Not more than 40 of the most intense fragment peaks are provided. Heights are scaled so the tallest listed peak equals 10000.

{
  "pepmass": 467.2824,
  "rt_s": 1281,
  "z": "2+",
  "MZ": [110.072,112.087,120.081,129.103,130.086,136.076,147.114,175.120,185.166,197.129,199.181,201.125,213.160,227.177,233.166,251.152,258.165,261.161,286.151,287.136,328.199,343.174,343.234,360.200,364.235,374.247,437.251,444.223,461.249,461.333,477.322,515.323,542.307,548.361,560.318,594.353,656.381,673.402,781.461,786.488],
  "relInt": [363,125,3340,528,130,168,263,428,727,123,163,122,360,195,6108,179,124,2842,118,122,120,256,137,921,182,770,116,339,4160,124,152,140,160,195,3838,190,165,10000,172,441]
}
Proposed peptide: FILVTGGAR, 0.99
Mods: none; Elemental formula: C43H72N12O11; Calculated monoisotopic mass: 932.5444 Da; Intensity explained: 92%; Backbone bonds with an ion: 6 of 8; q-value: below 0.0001; From protein: Adenosylcobinamide kinase (DEACI_2454, A0A8S0Y384); Location: 4-12; Measured neutral mass: 932.550 Da; Residues the ladder does not order: G6-A8
Explained peaks:
673.402 → y7
233.166 → a2
461.249 → y5
560.318 → y6
120.081 → imm. F
261.161 → b2
360.200 → y4
374.247 → b3
185.166 → int LV-CO
786.488 → y8
175.120 → y1
213.160 → int LV
444.223 → y5-NH3
343.174 → y4-NH3
227.177 → int IL
656.381 → y7-NH3
199.181 → int IL-CO
542.307 → y6-H2O
112.087 → imm. R-NH3
287.136 → int TGGA
201.125 → int VT
328.199 → y7-H2O^2+
286.151 → y3-NH3

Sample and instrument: The specimen is from Acididesulfobacillus acetoxydans. Conditions of this sample: strain: DSM 29876; material: cells; medium: anoxic basal medium with glycerol and yeast extract; time: mid-exponential phase; treatment: nitrate as electron acceptor (20 mM nitrate). The proteins had been digested by trypsin. Spectra from Orbitrap Exploris 480, fragmentation method HCD.